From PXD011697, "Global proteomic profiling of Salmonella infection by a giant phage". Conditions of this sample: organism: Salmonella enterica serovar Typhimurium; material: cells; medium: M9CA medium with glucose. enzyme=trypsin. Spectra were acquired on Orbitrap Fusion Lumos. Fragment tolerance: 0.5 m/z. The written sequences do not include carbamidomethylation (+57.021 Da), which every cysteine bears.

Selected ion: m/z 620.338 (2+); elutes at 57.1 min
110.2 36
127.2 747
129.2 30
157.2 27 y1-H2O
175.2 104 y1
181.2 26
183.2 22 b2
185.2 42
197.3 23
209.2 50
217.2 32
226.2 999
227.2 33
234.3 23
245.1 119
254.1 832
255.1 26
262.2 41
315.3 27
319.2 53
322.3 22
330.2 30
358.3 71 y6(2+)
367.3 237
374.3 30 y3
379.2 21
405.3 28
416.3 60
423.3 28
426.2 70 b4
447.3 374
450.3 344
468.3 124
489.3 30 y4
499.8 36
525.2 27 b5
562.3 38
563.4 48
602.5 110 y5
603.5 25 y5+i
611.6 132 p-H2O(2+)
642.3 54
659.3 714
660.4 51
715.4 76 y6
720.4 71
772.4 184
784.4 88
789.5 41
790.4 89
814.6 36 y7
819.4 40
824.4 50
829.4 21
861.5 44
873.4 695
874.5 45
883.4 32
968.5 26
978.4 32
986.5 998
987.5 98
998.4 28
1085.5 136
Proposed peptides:
* [+26.0157]-VGDQVILDAQR (speculative)
* HRRWLNGGSR as its M+1 isotope (speculative)